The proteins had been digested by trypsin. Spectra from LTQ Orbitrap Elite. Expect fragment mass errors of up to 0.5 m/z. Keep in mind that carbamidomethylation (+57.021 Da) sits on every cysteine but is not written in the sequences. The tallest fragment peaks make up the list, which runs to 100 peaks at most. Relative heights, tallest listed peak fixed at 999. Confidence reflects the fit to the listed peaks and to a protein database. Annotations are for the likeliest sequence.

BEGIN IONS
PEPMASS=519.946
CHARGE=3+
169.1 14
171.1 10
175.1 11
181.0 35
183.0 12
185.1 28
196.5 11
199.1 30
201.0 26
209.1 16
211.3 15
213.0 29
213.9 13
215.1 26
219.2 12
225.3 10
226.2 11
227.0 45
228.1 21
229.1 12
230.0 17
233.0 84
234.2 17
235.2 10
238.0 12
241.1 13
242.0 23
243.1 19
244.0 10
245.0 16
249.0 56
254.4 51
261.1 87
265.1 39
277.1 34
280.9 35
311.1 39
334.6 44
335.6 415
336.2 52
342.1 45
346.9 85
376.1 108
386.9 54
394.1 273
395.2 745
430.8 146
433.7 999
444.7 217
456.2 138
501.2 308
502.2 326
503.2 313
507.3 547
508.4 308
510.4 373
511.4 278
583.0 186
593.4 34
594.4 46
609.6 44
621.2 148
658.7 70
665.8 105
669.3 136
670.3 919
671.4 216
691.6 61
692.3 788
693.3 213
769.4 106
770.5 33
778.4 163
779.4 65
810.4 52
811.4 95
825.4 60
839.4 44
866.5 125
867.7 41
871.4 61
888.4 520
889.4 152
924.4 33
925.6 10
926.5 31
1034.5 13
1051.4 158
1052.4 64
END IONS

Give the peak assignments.
y2 +NK(+4): 265.1
y3 +E: 394.1
y5 +YL: 670.3
y5^2: 335.6
y6 +V: 769.4
y7 +P: 866.5
y7^2: 433.7
b5: 621.2
b6 +A: 692.3
b6^2: 346.9
b7^2 +P: 395.2
b8 +V: 888.4
b8^2: 444.7
b10^2 +YL: 583.0
b3-H2O: 342.1
y3-H2O or y6-H2O^2: 376.1
y4 or b4: 507.3
b9 or y9: 1051.4
y5 13C: 671.4
b6 13C: 693.3
y6 13C: 770.5
b8 13C: 889.4

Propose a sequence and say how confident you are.
VPYFNAPVYLENK(+4) 99%

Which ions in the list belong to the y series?
y2, y3, y5, y6 and y7.